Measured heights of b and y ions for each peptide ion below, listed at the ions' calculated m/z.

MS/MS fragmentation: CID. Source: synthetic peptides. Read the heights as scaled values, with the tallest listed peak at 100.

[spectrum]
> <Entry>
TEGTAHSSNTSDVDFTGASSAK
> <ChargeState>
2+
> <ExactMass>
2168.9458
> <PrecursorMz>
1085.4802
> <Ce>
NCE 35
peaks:
392.214 9 y(4)+; 460.204 1 b(5)+; 520.273 23 y(6)+; 594.742 3 b(12)++; 597.263 19 b(6)+; 621.320 27 y(7)+; 643.299 2 y(13)++; 684.295 23 b(7)+
701.789 2 b(14)++; 768.389 100 y(8)+; 771.327 3 b(8)+; 883.416 69 y(9)+; 885.370 25 b(9)+; 889.877 1 b(18)++; 941.924 7 y(19)++; 982.484 91 y(10)+
986.417 5 b(10)+; 1034.956 5 y(21)++; 1073.449 1 b(11)+; 1097.511 14 y(11)+; 1184.543 34 y(12)+; 1188.476 55 b(12)+; 1285.591 30 y(13)+; 1287.545 48 b(13)+
1399.634 33 y(14)+; 1402.572 96 b(14)+; 1486.666 56 y(15)+; 1573.698 100 y(16)+; 1650.688 7 b(16)+; 1707.709 4 b(17)+; 1710.757 22 y(17)+; 1778.746 14 b(18)+
1781.794 3 y(18)+; 1865.778 7 b(19)+

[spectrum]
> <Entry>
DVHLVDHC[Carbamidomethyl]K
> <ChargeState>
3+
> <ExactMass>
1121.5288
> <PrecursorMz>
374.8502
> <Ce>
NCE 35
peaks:
147.113 1 y(1)+; 154.075 1 y(2)++; 176.584 1 b(3)++; 215.103 6 b(2)+; 222.605 12 y(3)++; 233.126 1 b(4)++; 280.118 3 y(4)++; 282.661 1 b(5)++
307.143 4 y(2)+; 329.652 2 y(5)++; 340.174 9 b(6)++; 352.162 4 b(3)+; 386.195 9 y(6)++; 408.704 1 b(7)++; 444.202 6 y(3)+; 454.724 100 y(7)++
465.246 6 b(4)+; 488.719 1 b(8)++; 504.258 1 y(8)++; 559.229 7 y(4)+; 564.314 2 b(5)+; 658.298 5 y(5)+; 679.341 3 b(6)+; 771.382 1 y(6)+
816.400 1 b(7)+

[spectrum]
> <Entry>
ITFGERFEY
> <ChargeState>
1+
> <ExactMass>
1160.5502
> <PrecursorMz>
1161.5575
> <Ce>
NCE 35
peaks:
362.207 24 b(3)+; 704.373 2 b(6)+; 800.357 9 y(6)+; 851.441 18 b(7)+; 980.484 100 b(8)+

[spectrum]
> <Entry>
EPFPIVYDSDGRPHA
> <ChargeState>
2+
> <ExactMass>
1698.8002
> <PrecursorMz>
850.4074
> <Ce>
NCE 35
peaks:
324.167 13 y(3)+; 370.178 1 y(7)++; 374.171 2 b(3)+; 471.224 2 b(4)+; 480.268 4 y(4)+; 509.223 2 y(9)++; 537.289 43 y(5)+; 558.757 5 y(10)++
584.308 3 b(5)+; 615.299 2 y(11)++; 652.316 6 y(6)+; 663.826 94 y(12)++; 683.376 8 b(6)+; 688.828 2 b(12)++; 737.354 100 b(13)++; 737.360 100 y(13)++
739.348 53 y(7)+; 785.886 35 y(14)++; 805.884 32 b(14)++; 854.375 8 y(8)+; 961.467 8 b(8)+; 1017.438 97 y(9)+; 1048.499 2 b(9)+; 1116.507 63 y(10)+
1163.526 7 b(10)+; 1220.547 1 b(11)+; 1229.591 6 y(11)+; 1326.644 24 y(12)+; 1376.648 9 b(12)+; 1473.701 3 b(13)+; 1473.712 3 y(13)+

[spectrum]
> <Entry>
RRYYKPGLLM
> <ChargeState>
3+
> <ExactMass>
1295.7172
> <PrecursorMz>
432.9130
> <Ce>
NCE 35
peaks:
150.058 13 y(1)+; 157.108 1 b(2)++; 263.142 7 y(2)+; 320.172 3 b(4)++; 376.226 6 y(3)+; 384.219 16 b(5)++; 411.233 100 y(7)++; 433.248 1 y(4)+
461.256 7 b(7)++; 476.273 1 b(3)+; 517.798 48 b(8)++; 530.301 2 y(5)+; 574.340 70 b(9)++; 639.336 1 b(4)+; 658.396 1 y(6)+; 767.431 3 b(5)+
821.459 1 y(7)+; 864.484 1 b(6)+; 984.522 1 y(8)+

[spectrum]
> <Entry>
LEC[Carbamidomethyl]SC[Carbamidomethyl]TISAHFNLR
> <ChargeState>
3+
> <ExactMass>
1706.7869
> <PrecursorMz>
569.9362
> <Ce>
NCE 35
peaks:
175.119 1 y(1)+; 243.134 7 b(2)+; 275.161 1 y(4)++; 288.203 1 y(2)+; 343.690 1 y(5)++; 379.209 1 y(6)++; 402.246 1 y(3)+; 403.165 3 b(3)+
422.725 5 y(7)++; 479.267 2 y(8)++; 490.197 2 b(4)+; 549.314 5 y(4)+; 580.247 1 b(10)++; 609.806 5 y(10)++; 650.227 1 b(5)+; 653.322 19 y(11)++
653.781 19 b(11)++; 686.373 1 y(5)+; 710.803 4 b(12)++; 733.337 100 y(12)++; 751.275 1 b(6)+; 757.410 1 y(6)+; 767.345 1 b(13)++; 797.859 6 y(13)++
844.442 1 y(7)+; 864.359 1 b(7)+; 957.526 1 y(8)+; 1022.428 1 b(9)+; 1058.574 1 y(9)+; 1159.487 1 b(10)+; 1218.605 1 y(10)+; 1420.598 1 b(12)+

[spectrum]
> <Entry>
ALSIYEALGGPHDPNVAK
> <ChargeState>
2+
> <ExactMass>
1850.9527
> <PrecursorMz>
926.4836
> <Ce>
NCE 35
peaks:
272.160 1 b(3)+; 317.218 2 y(3)+; 385.245 1 b(4)+; 431.261 1 y(4)+; 467.741 1 y(9)++; 496.251 1 y(10)++; 528.314 68 y(5)+; 548.308 1 b(5)+
552.793 1 y(11)++; 588.312 2 y(12)++; 605.317 2 b(12)++; 643.341 9 y(6)+; 652.833 2 y(13)++; 677.350 2 b(6)+; 711.357 1 b(14)++; 734.365 9 y(14)++
748.388 10 b(7)+; 768.378 1 b(15)++; 780.400 5 y(7)+; 790.907 5 y(15)++; 817.912 7 b(16)++; 834.423 9 y(16)++; 853.431 4 b(17)++; 861.472 6 b(8)+
877.453 24 y(8)+; 918.493 6 b(9)+; 934.474 16 y(9)+; 975.515 3 b(10)+; 991.496 74 y(10)+; 1072.567 2 b(11)+; 1104.580 23 y(11)+; 1175.617 21 y(12)+
1209.626 14 b(12)+; 1304.659 12 y(13)+; 1324.653 100 b(13)+; 1421.706 1 b(14)+; 1467.723 10 y(14)+; 1535.749 2 b(15)+; 1634.817 14 b(16)+; 1667.839 1 y(16)+
1705.854 12 b(17)+

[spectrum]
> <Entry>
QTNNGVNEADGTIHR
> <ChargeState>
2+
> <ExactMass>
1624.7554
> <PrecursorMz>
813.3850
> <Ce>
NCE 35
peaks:
312.178 18 y(2)+; 344.156 1 b(3)+; 385.201 1 y(7)++; 425.262 18 y(3)+; 458.199 4 b(4)+; 515.221 2 b(5)+; 526.310 4 y(4)+; 556.278 2 y(10)++
583.331 100 y(5)+; 584.789 8 y(11)++; 614.289 6 b(6)+; 641.810 9 y(12)++; 698.358 33 y(6)+; 726.329 1 b(14)++; 728.332 6 b(7)+; 749.356 26 y(14)++
769.395 44 y(7)+; 857.375 3 b(8)+; 898.438 19 y(8)+; 928.412 4 b(9)+; 1012.481 56 y(9)+; 1043.439 25 b(10)+; 1100.460 1 b(11)+; 1111.549 5 y(10)+
1168.571 13 y(11)+; 1201.508 11 b(12)+; 1282.613 3 y(12)+; 1314.592 2 b(13)+; 1396.656 4 y(13)+; 1451.651 5 b(14)+; 1497.704 2 y(14)+